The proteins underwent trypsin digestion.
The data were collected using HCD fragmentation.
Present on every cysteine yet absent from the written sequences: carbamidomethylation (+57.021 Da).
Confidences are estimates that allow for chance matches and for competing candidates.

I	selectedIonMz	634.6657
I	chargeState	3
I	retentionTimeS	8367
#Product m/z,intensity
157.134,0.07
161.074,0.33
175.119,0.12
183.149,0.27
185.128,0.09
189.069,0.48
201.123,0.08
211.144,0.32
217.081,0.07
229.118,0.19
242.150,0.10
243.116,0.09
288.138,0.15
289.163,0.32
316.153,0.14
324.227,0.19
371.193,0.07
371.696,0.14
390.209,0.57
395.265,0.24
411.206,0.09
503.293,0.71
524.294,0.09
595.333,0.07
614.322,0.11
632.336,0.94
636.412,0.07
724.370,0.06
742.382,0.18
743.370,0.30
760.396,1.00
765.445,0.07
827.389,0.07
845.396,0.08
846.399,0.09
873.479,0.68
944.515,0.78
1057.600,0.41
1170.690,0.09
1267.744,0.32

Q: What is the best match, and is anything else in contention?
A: GMVESMPLLALQELTGGR
Confidence: almost certain
Close rivals: none

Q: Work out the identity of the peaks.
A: int(LA-CO) 157.134; a_2 161.074; y_1 175.119; int(PL-CO) 183.149; int(LA) 185.128; b_2 189.069; int(VE-CO) 201.123; int(PL) 211.144; int(ES) 217.081; int(VE) 229.118; int(LQ) 242.150; b_3 288.138; y_3 289.163; int(VES) 316.153; int(PLL) 324.227; int(LQE) 371.193; y_7-H2O 2+ 371.696; y_4 390.209; int(PLLA) 395.265; y_5 503.293; y_6-H2O 614.322; y_6 632.336; int(PLLALQ) 636.412; y_7-H2O 742.382; y_7-NH3 743.370; y_7 760.396; b_8 845.396; b_8 isotope 846.399; y_8 873.479; y_9 944.515; y_10 1057.600; y_11 1170.690; y_12 1267.744